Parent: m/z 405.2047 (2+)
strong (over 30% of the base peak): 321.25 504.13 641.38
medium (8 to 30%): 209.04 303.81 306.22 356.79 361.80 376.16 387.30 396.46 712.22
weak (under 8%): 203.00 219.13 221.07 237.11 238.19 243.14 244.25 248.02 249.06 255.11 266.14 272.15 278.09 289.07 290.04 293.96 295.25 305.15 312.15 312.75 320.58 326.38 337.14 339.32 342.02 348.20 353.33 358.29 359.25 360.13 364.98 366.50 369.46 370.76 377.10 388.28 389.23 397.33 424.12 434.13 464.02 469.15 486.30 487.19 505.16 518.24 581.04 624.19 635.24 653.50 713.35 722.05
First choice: PAHQSNR - 0.99
Formula: C32H52N14O11; Share of listed intensity explained: 67%; Cleavages seen: 5 of 6; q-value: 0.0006; Taxon: Bacillus subtilis; Stretches of unproven order: N6-R7
Annotation:
mz,ion
272.15,y2-NH3
289.07,y2
306.22,b3
321.25,y5^2+
356.79,y6^2+
376.16,y3
377.10,y3 iso1
396.46,p-H2O^2+
486.30,y4-H2O
504.13,y4
505.16,y4 iso1
641.38,y5
712.22,y6
713.35,y6 iso1

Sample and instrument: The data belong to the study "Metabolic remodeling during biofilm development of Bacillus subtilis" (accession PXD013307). The specimen is from Bacillus subtilis subsp. subtilis NCIB 3610 = ATCC 6051 = DSM 10. Conditions of this sample: strain: NCIB 3610; material: pellicle biofilm cells; time: 28 h. The proteins underwent trypsin digestion. Acquired with HCD fragmentation. The fragment scans are low resolution (about ±0.5 m/z).